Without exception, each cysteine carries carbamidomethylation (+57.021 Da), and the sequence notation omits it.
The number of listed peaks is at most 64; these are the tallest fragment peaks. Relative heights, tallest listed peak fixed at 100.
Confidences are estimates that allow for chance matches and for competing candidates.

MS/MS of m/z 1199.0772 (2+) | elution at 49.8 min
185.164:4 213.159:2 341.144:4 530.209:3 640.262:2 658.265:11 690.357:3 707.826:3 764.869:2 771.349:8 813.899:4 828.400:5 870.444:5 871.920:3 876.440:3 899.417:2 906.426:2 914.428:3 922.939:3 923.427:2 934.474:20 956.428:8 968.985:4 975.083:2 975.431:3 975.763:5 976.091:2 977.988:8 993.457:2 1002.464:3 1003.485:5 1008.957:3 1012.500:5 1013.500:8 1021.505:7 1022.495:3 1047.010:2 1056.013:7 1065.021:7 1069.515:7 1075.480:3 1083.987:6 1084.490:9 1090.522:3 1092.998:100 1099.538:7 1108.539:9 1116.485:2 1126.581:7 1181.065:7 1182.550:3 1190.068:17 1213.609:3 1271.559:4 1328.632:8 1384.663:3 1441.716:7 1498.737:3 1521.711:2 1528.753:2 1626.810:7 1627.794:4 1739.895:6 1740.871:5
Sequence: LVPAGDHWHLSDLGQLQSSSSY, very high, 99%
Calculated monoisotopic mass: 2396.1397 Da; Matched intensity: 82%; Bonds covered: 18 of 21; Source protein: C-Jun-amino-terminal kinase-interacting protein 3 (MAPK8IP3, Q9UPT6); Position in protein: 226-247; Protein's organism: Homo sapiens; Precursor neutral mass: 2396.140 Da; Order not shown by the fragments: L1-V2, P3-A4, G5-D6
Fragment matches:
530.209 y5
658.265 y6
771.349 y7
899.417 y8
956.428 y9
1069.515 y10
1271.559 y12
1384.663 y13
1521.711 y14
922.939 y16++
1008.957 y18++
1092.998 y20++
213.159 b2
690.357 b7
876.440 b8
1013.500 b9
1126.581 b10
1213.609 b11
1328.632 b12
1441.716 b13
1498.737 b14
1626.810 b15
813.899 b15++
1739.895 b16
870.444 b16++
934.474 b17++
977.988 b18++
1021.505 b19++
1065.021 b20++
1108.539 b21++
640.262 y6-H2O
914.428 y16-NH3++
1083.987 y20-H2O++
1084.490 y20-NH3++
968.985 b18-H2O++
1012.500 b19-H2O++
1056.013 b20-H2O++
1099.538 b21-H2O++
185.164 a2
1190.068 prec-H2O++
341.144 int. PAGD

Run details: Organism(s): Homo sapiens. Fragmentation was carried out by HCD.